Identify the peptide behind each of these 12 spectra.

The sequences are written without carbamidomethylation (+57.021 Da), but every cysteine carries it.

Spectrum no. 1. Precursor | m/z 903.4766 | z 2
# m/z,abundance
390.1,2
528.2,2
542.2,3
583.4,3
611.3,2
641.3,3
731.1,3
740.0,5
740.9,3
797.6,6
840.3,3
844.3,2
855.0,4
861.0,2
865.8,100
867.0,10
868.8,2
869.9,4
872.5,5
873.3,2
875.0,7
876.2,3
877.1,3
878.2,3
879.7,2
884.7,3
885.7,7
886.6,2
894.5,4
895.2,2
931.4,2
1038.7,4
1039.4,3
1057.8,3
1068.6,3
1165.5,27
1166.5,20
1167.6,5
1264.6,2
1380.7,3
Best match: VIDVDVPHSLIEEQGR (firm, 99%)
Peak annotations:
y10	1165.5
y10 M+1	1166.5
y13²⁺	740.0
precursor-H2O²⁺	894.5
b6	641.3
b5	542.2
y10²⁺	583.4
y8	931.4
y11	1264.6
y7	844.3

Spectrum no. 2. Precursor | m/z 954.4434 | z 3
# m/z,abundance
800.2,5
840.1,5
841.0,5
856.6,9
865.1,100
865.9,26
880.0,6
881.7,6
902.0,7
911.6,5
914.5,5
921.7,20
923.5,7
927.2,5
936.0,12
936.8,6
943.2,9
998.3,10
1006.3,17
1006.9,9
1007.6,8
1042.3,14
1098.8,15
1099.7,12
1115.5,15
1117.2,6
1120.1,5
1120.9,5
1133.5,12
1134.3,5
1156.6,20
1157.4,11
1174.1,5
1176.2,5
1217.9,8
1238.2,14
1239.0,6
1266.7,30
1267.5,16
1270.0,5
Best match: GGSQGYDNAVAIPAGGAGDEEELAKENNK (good, 90%)
Peak annotations:
y17²⁺	865.1
y25²⁺	1266.7
y18²⁺	921.7
y23²⁺	1156.6
b24²⁺ or b12-H2O	1115.5
y22²⁺	1098.8
y24²⁺	1238.2
y21²⁺	1042.3
b12	1133.5
y20²⁺	1006.9
b12 M+1	1134.3

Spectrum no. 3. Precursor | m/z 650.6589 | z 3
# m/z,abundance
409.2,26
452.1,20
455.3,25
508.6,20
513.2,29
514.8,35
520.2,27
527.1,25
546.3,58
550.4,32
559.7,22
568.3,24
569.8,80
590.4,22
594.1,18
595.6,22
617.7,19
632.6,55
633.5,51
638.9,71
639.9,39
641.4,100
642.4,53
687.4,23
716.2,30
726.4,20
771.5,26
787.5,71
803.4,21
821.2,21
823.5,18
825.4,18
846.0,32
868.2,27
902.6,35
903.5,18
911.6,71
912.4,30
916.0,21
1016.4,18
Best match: KSEQANYLNWAVHSFR (firm, 99%)
Peak annotations:
y15²⁺	911.6
y4	546.3
b13³⁺	514.8
y7	902.6
y6	716.2
y14²⁺	868.2
b13²⁺	771.5
y3	409.2
b4-H2O	455.3
b7	821.2
b7-H2O or y13²⁺	803.4
b10²⁺	617.7
y7 M+1	903.5
y8	1016.4

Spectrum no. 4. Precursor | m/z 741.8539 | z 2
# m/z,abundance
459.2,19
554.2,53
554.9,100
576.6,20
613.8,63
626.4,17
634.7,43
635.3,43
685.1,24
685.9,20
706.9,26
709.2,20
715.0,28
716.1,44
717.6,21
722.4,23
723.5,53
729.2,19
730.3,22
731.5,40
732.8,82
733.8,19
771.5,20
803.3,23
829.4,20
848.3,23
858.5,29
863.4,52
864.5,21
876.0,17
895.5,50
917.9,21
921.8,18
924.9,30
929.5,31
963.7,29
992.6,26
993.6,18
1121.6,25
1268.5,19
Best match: LTFEEFQEFHR (firm, 99%)
Peak annotations:
precursor-H2O²⁺	732.8
y6	863.4
b7	895.5
y9²⁺	634.7
y7	992.6
y8	1121.6
y6 M+1	864.5
y9	1268.5
y3	459.2
y7 M+1	993.6

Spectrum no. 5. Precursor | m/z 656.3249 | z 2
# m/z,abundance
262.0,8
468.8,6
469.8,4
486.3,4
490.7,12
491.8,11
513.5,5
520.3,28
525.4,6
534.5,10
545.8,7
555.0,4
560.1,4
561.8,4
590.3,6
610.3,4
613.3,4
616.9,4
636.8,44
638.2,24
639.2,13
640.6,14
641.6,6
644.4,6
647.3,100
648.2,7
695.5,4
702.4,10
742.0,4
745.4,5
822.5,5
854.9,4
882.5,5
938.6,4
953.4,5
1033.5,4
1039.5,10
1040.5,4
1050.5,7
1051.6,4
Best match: EDEHVIVLDDK (firm, 99%)
Peak annotations:
precursor-H2O²⁺	647.3
y6	702.4
y9²⁺	534.5
y2	262.0
b7	822.5
y8	938.6
b5	610.3

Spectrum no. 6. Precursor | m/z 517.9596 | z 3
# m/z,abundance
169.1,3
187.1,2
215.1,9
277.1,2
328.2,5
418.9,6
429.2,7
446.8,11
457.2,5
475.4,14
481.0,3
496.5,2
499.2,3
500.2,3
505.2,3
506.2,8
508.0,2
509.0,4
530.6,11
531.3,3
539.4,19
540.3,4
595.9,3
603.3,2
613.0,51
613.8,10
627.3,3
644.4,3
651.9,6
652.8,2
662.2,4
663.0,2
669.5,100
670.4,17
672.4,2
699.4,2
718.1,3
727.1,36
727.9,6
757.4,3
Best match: VDLFQIHGPALSVR (firm, 99%)
Peak annotations:
y12²⁺	669.5
y11²⁺	613.0
y13²⁺	727.1
y10²⁺	539.4
y9²⁺ or b4	475.4
y12³⁺ or b8-H2O²⁺	446.8
y10-H2O²⁺ or b10-H2O²⁺	530.6
b2	215.1
b3	328.2
a2	187.1
b5	603.3

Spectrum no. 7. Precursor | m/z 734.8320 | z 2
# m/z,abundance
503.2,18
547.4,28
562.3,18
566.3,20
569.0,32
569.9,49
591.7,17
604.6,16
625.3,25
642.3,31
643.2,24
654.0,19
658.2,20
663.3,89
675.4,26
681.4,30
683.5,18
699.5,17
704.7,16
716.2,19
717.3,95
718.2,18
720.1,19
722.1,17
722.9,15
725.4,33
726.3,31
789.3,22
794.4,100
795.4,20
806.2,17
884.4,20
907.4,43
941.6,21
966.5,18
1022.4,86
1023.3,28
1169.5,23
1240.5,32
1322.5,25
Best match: ANNFDLMCEQVK (firm, 99%)
Peak annotations:
y6	794.4
y5	663.3
y8	1022.4
y7	907.4
precursor-H2O²⁺	725.4
y10²⁺	642.3
y8 M+1	1023.3
b6	675.4
b11	1322.5
y9	1169.5
b7-NH3	789.3
b6-NH3	658.2
y6 M+1	795.4
b5	562.3
y4	503.2
b7	806.2
y11²⁺	699.5

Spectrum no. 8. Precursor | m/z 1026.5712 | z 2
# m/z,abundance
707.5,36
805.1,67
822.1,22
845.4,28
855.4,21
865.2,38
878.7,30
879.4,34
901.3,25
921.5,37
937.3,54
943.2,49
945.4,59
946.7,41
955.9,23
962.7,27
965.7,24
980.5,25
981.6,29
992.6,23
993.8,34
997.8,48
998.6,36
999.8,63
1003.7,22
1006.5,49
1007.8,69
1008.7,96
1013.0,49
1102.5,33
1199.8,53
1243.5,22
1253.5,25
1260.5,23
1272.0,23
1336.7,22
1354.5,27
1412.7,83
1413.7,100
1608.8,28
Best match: ASAITPVPGGVGPMTIAMLLR (good, 90%)
Peak annotations:
y14	1412.7
y16²⁺	805.1
y10	1102.5
y16	1608.8
b15	1336.7
y17²⁺	855.4

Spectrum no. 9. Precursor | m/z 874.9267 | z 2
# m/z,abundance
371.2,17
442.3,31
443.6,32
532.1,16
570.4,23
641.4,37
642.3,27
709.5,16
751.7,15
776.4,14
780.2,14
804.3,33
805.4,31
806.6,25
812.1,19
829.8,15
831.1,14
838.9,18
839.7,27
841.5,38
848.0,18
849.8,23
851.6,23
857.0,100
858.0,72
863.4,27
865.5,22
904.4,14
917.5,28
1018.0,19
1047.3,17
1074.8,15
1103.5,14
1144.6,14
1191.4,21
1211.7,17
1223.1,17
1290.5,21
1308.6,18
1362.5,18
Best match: LEDSNSGELYAQAPVR (good, 90%)
Peak annotations:
y6	641.4
y7	804.3
y4	442.3
y8	917.5
y5	570.4
b12-NH3	1290.5
y3	371.2
y10	1103.5

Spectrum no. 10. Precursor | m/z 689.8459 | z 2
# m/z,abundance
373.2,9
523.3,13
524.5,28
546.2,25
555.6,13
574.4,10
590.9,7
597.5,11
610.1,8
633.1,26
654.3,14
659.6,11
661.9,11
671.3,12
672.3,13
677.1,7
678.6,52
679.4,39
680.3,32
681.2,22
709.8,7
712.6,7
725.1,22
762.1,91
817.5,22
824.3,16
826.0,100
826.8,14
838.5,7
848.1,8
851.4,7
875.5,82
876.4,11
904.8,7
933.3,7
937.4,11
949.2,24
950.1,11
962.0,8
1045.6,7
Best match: ALVSALVDSGMCR (good, 90%)
Peak annotations:
y6	725.1
y7	824.3
b7	654.3
y4	523.3
y8	937.4
y5	610.1
b9-H2O	838.5

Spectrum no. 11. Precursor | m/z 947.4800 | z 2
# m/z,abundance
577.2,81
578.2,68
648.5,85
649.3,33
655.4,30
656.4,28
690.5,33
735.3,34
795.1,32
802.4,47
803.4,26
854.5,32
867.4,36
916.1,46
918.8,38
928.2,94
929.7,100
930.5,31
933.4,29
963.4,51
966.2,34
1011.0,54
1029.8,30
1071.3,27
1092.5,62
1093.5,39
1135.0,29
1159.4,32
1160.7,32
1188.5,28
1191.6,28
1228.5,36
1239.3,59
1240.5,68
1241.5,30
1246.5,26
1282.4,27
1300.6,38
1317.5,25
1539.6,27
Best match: ELIDALFEDLSAPDAFK (good, 90%)
Peak annotations:
y5	577.2
y10	1092.5
y11	1239.3
y9	963.4
b7	802.4
y10 M+1	1093.5
b11-H2O	1228.5
y7	735.3
b10	1159.4
b6	655.4
b11	1246.5
b7 M+1	803.4
b12	1317.5

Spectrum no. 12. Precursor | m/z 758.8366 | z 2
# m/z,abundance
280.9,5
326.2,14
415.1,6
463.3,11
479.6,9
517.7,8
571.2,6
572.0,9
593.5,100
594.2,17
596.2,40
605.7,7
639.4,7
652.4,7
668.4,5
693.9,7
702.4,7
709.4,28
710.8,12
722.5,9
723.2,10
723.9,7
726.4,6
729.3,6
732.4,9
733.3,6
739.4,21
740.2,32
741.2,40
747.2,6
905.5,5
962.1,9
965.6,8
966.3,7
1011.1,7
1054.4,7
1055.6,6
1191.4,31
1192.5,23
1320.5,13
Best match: VPEPEEEEDSTQK (good, 90%)
Peak annotations:
y10²⁺	596.2
y10	1191.4
y12²⁺	709.4
y10 M+1	1192.5
b3	326.2
y11	1320.5
y4	463.3
b9	1054.4

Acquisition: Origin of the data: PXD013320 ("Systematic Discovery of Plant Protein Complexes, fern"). This one is from Ceratopteris richardii. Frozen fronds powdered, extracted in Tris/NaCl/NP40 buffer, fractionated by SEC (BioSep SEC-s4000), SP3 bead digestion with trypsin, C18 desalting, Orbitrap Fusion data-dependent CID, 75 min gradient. Digestion was done with trypsin. Measurements were performed with Orbitrap Fusion as the instrument. Expect fragment mass errors of up to 0.5 m/z.